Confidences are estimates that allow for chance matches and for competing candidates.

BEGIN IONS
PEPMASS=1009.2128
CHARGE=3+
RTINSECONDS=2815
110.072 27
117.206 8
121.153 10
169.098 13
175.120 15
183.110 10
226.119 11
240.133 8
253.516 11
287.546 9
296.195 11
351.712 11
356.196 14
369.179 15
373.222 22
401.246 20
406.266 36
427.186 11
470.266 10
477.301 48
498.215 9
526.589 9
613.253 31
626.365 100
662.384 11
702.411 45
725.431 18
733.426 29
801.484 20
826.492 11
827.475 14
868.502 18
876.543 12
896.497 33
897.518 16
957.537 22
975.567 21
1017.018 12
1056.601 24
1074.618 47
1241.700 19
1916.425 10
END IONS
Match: [+304.2071]-ATPQVSSVPAAEEDVTEIATVPGVPTR - 90%
Calculated monoisotopic mass: 3024.5940 Da
Backbone bonds with an ion: 10 of 26
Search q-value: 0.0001
Protein: GAS2-like protein 1 (Gas2l1, Q8JZP9)
Residues: 170-196
Protein's organism: Mus musculus
Peak labels:
internal-PA 169.098
y1 175.120
internal-PQ 226.119
y3-NH3 356.196
internal-PAAE 369.179
y3 373.222
b2 477.301
internal-PAAEED 613.253
y6 626.365
b4 702.411
y7 725.431
b5 801.484
y8 826.492
y9 897.518
b7-H2O 957.537
b8-H2O 1056.601
b8 1074.618

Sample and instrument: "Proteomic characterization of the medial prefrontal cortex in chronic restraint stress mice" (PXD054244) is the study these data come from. The biological source of the sample is Mus musculus. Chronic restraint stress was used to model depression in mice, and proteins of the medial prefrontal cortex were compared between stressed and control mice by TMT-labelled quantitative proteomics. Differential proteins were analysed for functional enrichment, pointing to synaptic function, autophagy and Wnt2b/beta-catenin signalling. The sample: material: medial prefrontal cortex. enzyme=trypsin. Recorded on Orbitrap Fusion Lumos.